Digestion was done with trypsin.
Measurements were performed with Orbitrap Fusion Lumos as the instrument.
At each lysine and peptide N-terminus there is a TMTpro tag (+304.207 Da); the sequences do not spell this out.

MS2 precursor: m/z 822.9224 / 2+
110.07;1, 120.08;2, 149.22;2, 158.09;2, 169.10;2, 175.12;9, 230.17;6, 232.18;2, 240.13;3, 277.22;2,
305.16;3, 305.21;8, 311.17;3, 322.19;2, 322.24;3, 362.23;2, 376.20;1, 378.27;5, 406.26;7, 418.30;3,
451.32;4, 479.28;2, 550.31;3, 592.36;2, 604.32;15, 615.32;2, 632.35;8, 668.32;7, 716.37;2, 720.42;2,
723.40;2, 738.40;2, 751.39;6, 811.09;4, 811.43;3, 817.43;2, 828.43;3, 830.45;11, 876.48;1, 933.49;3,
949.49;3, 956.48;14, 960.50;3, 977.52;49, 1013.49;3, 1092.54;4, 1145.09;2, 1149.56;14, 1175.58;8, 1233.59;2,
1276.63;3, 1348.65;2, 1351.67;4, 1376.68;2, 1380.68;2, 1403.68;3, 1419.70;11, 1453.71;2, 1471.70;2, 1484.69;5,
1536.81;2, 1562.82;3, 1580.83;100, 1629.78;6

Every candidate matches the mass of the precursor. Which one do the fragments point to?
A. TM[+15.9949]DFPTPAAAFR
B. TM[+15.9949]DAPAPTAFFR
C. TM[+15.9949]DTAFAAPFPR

A: TM[+15.9949]DFPTPAAAFR.

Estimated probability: 99%
Fragment ions: 977.52 = y9, 604.32 = b3-CH4SO, 830.45 = y8, 175.12 = y1, 305.21 = intact tag, 632.35 = y6, 1175.58 = y11-CH4SO, 668.32 = b3, 406.26 = b1, 751.39 = b4-CH4SO, 378.27 = a1, 1092.54 = y10, 949.49 = b6-CH4SO, 305.16 = y2-NH3, 1013.49 = b6, 240.13 = int PAA, 311.17 = int PAAA, 960.50 = y9-NH3, 716.37 = y7-NH3, 615.32 = y6-NH3, 120.08 = imm F, 158.09 = y1-NH3, 322.19 = y2, 376.20 = y3-NH3